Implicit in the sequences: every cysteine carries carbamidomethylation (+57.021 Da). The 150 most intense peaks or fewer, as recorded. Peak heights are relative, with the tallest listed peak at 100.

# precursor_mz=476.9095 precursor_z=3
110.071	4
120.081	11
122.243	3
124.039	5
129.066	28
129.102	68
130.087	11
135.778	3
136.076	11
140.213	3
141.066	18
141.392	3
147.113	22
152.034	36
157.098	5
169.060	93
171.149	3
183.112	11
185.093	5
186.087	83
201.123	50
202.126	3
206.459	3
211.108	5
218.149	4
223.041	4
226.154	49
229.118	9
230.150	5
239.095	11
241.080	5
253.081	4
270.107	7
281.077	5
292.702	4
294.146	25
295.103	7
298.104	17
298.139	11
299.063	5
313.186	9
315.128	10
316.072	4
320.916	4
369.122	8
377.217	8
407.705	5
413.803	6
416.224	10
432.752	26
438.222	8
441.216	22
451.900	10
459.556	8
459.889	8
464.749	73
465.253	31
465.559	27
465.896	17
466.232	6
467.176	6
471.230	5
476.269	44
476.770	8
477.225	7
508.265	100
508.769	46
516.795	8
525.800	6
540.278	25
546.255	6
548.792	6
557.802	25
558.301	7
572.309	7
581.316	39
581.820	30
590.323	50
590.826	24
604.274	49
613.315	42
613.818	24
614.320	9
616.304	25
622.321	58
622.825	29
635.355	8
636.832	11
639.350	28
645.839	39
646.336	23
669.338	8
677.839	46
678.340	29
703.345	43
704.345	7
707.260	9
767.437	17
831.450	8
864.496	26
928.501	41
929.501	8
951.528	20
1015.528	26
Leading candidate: GQEVSPKVYFM[+15.9949]K, 99%
Molecular formula: C65H101N15O19S
Mass error: -3.6 ppm
Explained intensity: 74%
Bond coverage: 10 of 11
Organism: Homo sapiens
Order not fixed by the main ion series: G1-Q2
Fragment matches: immonium F at 120.081, y1-18 at 129.102, y1-17 at 130.087, immonium Y at 136.076, y1 at 147.113, internal SP-28 at 157.098, b2-17 at 169.060, internal SP at 185.093, b2 at 186.087, internal EV-28 at 201.123, internal EV-28 iso1 at 202.126, internal EV-18 at 211.108, internal PK at 226.154, internal EV at 229.118, y2-64 at 230.150, y2 at 294.146, b3-17 at 298.104, internal SPK at 313.186, b3 at 315.128, y3-64 at 377.217, y6-17^2+ at 407.705, y6^2+ at 416.224, y7-64^2+ at 432.752, y3 at 441.216, y7^2+ at 464.749, y7^2+ iso1 at 465.253, precursor-17^3+ at 471.230, y8-64^2+ at 476.269, y8-64^2+ iso1 at 476.770, y8^2+ at 508.265, y8^2+ iso1 at 508.769, y9-64^2+ at 525.800, y4-64 at 540.278, y9-18^2+ at 548.792, y9^2+ at 557.802, y9^2+ iso1 at 558.301, y10-64^2+ at 590.323, y10-64^2+ iso1 at 590.826, y4 at 604.274, y10-18^2+ at 613.315, y10-18^2+ iso1 at 613.818, y10-18^2+ iso2 at 614.320, y10^2+ at 622.321, y10^2+ iso1 at 622.825, internal PKVYF at 635.355, y5-64 at 639.350, y11-17^2+ at 677.839, y11-17^2+ iso1 at 678.340, y5 at 703.345, y5 iso1 at 704.345, y6 at 831.450, y7-64 at 864.496, y7 at 928.501, y7 iso1 at 929.501, y8-64 at 951.528, y8 at 1015.528

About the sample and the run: The sample analysed here came from Homo sapiens. Protease for the digest: trypsin. Peptides were fragmented with HCD.